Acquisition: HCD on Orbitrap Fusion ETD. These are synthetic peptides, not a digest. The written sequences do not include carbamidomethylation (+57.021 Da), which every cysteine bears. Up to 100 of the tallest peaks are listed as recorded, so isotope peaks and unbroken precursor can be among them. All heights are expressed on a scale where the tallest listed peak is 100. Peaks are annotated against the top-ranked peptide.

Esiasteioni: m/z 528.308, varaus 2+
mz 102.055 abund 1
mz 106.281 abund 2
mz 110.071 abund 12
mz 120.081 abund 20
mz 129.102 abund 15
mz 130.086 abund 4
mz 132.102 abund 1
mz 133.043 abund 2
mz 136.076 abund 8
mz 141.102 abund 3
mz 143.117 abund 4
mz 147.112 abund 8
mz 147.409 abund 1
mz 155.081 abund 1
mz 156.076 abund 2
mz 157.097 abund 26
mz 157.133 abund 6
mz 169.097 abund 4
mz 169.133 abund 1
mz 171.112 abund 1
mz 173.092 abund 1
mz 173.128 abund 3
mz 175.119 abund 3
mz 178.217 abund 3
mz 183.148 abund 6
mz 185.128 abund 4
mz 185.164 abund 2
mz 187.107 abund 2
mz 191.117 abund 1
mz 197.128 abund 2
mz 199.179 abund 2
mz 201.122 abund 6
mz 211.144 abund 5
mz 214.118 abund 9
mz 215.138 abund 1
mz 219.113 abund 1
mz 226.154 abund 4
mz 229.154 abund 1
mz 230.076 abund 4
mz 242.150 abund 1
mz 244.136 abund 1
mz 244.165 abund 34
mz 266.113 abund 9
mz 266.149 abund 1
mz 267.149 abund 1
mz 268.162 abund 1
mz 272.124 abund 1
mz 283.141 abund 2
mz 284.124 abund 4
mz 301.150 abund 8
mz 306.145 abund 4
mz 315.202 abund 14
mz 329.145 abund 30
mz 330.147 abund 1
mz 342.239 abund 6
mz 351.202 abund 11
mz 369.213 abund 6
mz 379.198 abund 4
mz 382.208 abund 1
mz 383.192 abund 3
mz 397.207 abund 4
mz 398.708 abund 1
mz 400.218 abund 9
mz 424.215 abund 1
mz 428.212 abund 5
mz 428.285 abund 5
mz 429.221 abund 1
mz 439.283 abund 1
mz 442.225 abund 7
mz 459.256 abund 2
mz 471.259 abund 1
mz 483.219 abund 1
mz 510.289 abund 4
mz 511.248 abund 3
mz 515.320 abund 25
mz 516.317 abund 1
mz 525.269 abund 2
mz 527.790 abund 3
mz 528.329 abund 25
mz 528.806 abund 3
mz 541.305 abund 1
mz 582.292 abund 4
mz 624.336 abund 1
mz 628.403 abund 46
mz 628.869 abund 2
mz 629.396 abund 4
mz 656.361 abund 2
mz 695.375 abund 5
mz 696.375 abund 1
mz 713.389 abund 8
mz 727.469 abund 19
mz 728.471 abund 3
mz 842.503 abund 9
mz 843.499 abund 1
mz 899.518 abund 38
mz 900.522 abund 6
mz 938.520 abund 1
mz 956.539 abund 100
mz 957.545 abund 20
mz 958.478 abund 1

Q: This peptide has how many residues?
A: Number of residues: 11.

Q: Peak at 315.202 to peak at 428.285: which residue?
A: The difference is 113.083, which corresponds to leucine or isoleucine (L/I), residue mass 113.084.

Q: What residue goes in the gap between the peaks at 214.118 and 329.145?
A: Observed difference: 115.027. Matching residue: aspartate (D). Residue mass: 115.027.

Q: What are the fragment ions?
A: 129.102 -> a2+ | 130.086 -> y1-NH3+ | 141.102 -> int(AP-CO) | 147.112 -> y1+ | 157.097 -> b2+ | 157.133 -> int(LA-CO) | 169.097 -> int(AP) | 173.128 -> int(LS-CO) | 185.128 -> int(LA) | 201.122 -> int(LS) | 214.118 -> b3+ | 226.154 -> y2-H2O+ | 230.076 -> int(GGD) | 244.165 -> y2+ | 272.124 -> int(GDV) | 301.150 -> a4+ | 315.202 -> y3+ | 329.145 -> b4+ | 330.147 -> b4+ isotope | 369.213 -> int(SLAP) | 400.218 -> a5+ | 428.212 -> b5+ | 428.285 -> y4+ | 429.221 -> b5+ isotope | 515.320 -> y5+ | 516.317 -> y5+ isotope | 628.403 -> y6+ | 629.396 -> y6+ isotope | 727.469 -> y7+ | 728.471 -> y7+ isotope | 842.503 -> y8+ | 843.499 -> y8+ isotope | 899.518 -> y9+ | 900.522 -> y9+ isotope | 938.520 -> y10-H2O+ | 956.539 -> y10+ | 957.545 -> y10+ isotope

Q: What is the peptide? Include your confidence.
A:
- VGGDVLSLAPK	99%

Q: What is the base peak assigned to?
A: Ion: y10+. m/z: 956.539. Corresponds to the last 10 residues (GGDVLSLAPK), charge 1+.

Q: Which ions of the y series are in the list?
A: y1, y2, y3, y4, y5, y6, y7, y8, y9 and y10.

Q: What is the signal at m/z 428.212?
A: The peak at m/z 428.212 comes from b5+, that is, the first 5 residues (VGGDV), charge 1+.

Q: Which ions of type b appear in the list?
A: b2, b3, b4 and b5.